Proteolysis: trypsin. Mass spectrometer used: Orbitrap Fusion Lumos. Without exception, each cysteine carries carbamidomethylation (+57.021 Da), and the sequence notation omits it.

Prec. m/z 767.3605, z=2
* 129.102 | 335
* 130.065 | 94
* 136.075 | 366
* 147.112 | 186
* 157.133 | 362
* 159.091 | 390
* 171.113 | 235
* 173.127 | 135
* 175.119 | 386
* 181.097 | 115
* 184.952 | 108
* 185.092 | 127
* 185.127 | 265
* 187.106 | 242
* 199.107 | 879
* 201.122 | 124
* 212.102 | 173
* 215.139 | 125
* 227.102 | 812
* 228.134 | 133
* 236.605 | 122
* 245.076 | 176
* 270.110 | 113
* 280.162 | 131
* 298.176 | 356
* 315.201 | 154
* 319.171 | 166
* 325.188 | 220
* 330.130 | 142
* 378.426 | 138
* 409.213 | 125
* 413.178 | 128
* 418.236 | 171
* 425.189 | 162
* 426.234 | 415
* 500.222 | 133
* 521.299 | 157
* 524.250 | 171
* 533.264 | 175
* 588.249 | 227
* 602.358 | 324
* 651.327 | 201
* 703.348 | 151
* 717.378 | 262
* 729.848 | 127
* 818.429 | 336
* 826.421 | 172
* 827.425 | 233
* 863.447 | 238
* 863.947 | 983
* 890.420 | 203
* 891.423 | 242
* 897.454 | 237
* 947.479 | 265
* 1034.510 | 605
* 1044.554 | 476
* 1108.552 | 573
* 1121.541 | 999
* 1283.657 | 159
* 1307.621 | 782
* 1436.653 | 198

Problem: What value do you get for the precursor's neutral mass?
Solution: Evaluating 2 × (m/z − 1.00728) gives 1532.706 Da.

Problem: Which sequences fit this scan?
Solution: PEWSSETDALVGSR
ID confidence: very high

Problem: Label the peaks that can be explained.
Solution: int(AL-CO) 157.133 | imm. W 159.091 | y1 175.119 | int(AL) 185.127 | a2 199.107 | b2 227.102 | y3 319.171 | b3 413.178 | y4 418.236 | b4 500.222 | y6 602.358 | y7 717.378 | y8 818.429 | y9 947.479 | y10 1034.510 | y11 1121.541 | y12 1307.621 | y13 1436.653

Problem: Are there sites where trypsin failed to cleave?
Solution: Missed cleavages: none.